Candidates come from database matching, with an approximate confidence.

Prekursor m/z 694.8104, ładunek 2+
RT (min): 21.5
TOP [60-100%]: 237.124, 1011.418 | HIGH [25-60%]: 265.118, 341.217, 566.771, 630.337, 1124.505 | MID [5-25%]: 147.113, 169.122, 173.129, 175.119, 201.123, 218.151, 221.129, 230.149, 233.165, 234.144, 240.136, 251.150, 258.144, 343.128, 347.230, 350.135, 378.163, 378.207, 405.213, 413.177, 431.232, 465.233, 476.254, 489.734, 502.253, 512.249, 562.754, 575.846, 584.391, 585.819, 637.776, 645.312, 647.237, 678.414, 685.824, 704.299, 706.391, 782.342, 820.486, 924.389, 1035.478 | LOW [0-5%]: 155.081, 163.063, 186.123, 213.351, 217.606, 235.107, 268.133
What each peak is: 1011.42 y9 | 237.12 a2 | 1124.51 y10 | 265.12 b2 | 924.39 y8 | 173.13 int IS-CO | 782.34 b7-H2O | 201.12 int IS | 147.11 y1 | 562.75 y10^2 | 704.30 y6 | 465.23 b4 | 378.21 b3 | 258.14 int ISG | 240.14 int ISG-H2O
Top candidate: TYISGYDSHSMK
Confidence: confident, 99%
Modifications: none
Chemical formula: C60H89N15O21S
Calculated mass: 1387.6078 Da
Share of listed intensity explained: 49%
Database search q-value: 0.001
Neutral mass: 1387.606 Da

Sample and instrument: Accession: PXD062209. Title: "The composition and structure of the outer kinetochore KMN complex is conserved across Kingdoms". Source species: Arabidopsis thaliana. Affinity purification coupled to mass spectrometry in Arabidopsis cell suspension cultures was used to define the composition of the outer kinetochore KMN complex in plants. DSN1, CSM1 (N- and C-terminal GSrhino fusions) and KNL1 (N-terminal fusion) served as baits, each purified in triplicate. Interactors were filtered against a large control AP-MS dataset of non-related baits. Experimental condition: material: cell suspension culture; extract: GSrhino affinity purification, on-bead digest. Digest: trypsin. Source instrument: Q Exactive.